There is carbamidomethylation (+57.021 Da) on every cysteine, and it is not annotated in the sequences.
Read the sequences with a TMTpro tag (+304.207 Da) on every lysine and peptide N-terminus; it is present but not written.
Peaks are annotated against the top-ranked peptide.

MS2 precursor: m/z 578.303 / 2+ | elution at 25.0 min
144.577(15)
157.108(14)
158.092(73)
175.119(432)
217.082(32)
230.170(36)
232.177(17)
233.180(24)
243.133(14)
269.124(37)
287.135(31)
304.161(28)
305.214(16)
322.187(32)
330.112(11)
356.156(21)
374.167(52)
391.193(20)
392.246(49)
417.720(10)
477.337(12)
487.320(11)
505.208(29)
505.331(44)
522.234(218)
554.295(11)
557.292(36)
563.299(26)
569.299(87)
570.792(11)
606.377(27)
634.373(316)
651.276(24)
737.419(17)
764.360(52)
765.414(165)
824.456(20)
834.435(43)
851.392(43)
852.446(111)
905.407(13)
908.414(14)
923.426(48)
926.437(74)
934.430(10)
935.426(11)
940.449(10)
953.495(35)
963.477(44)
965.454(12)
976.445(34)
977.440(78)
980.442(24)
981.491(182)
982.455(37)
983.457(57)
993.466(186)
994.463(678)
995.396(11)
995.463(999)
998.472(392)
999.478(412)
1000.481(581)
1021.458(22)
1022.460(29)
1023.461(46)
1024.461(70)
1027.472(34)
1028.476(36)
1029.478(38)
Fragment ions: y1 +R = 175.119 | y2 +E = 304.161 | y3 +S = 391.193 | y4 +M = 522.234 | y5 +E = 651.276 | y6 +L = 764.360 | b1 +S = 392.246 | b2 +L = 505.331 | b3 +E = 634.373 | b4 +M = 765.414 | b5 +S = 852.446 | b6 +E = 981.491 | y1-H2O = 157.108 | y1-NH3 = 158.092 | y2-NH3 = 287.135 | y3-NH3 = 374.167 | y4-NH3 = 505.208 | b2-H2O = 487.320 | b5-H2O = 834.435 | b6-H2O = 963.477 | a2 = 477.337 | a3 = 606.377 | a4 = 737.419 | a5 = 824.456 | a6 = 953.495 | precursor-H2O^2 = 569.299 | whole tag = 305.214
Rank 1: SLEMSER
Est. probability: 0.99
Mods: only the fixed ones
Chemical formula: C41[13C]7H83N11[15N]2O17S
Monoisotopic mass: 1154.5926 Da
Bonds covered: 6 of 6
Observed mass: 1154.591 Da
Residues whose order the peaks leave open: none

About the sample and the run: Sample: Mus musculus. Sample conditions: extract: streptavidin-enriched biotinylated proteins; fraction: fraction 2. Proteolytic enzyme: trypsin. Ion dissociation was performed by HCD.